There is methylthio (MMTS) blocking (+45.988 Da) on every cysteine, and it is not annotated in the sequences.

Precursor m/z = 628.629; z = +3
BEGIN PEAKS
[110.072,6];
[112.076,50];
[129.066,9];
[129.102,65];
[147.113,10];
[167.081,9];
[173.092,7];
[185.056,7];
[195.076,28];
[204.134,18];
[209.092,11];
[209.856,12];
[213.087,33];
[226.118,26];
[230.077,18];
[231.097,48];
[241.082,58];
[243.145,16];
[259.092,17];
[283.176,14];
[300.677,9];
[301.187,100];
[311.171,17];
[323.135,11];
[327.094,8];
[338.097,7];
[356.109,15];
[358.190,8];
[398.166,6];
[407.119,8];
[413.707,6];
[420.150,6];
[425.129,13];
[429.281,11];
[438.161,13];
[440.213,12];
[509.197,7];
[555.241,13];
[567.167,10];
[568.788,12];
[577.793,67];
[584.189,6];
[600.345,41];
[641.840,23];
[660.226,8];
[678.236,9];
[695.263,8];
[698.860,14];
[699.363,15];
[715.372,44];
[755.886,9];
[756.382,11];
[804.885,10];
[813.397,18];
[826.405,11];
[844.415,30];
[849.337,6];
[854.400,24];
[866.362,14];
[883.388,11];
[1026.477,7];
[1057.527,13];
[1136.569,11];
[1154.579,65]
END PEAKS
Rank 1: EEDNNKPGK(+27.99)EDGNKPGK
ID confidence: 0.90
Formula: C76H122N24O32 | Explained intensity: 71% | Species: Staphylococcus aureus | Neutral mass: 1882.865 Da | Order taken from the database: G8-K9, G12-N13
What each peak is: 129.102 [y1-H2O]; 147.113 [y1]; 204.134 [y2]; 230.077 [int. DN]; 231.097 [a2]; 241.082 [b2-H2O]; 243.145 [int. NK]; 259.092 [b2]; 283.176 [y3-H2O]; 300.677 [y6^2+]; 301.187 [y3]; 311.171 [int. PGK(+27.99)]; 356.109 [b3-H2O]; 358.190 [y7^2+]; 413.707 [y8-H2O^2+]; 429.281 [y4]; 440.213 [int. PGK(+27.99)E]; 555.241 [int. PGK(+27.99)ED]; 568.788 [y11-H2O^2+]; 577.793 [y11^2+]; 584.189 [b5-H2O]; 600.345 [y6]; 641.840 [y12^2+]; 698.860 [y13^2+]; 699.363 [y13^2+ 13C]; 715.372 [y7]; 755.886 [y14^2+]; 756.382 [y14^2+ 13C]; 804.885 [y15-NH3^2+]; 813.397 [y15^2+]; 826.405 [y8-H2O]; 844.415 [y8]; 866.362 [b8-H2O]; 1057.527 [y10]; 1136.569 [y11-H2O]; 1154.579 [y11]

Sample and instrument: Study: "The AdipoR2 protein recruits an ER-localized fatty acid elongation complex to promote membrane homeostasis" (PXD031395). The study covers Caenorhabditis elegans and Homo sapiens. Sample details: strain: HEK293; material: cells; extract: anti-HA immunoprecipitate; method: Q Exactive HF, HCD. For digestion, trypsin was used. Fragmentation mode: HCD.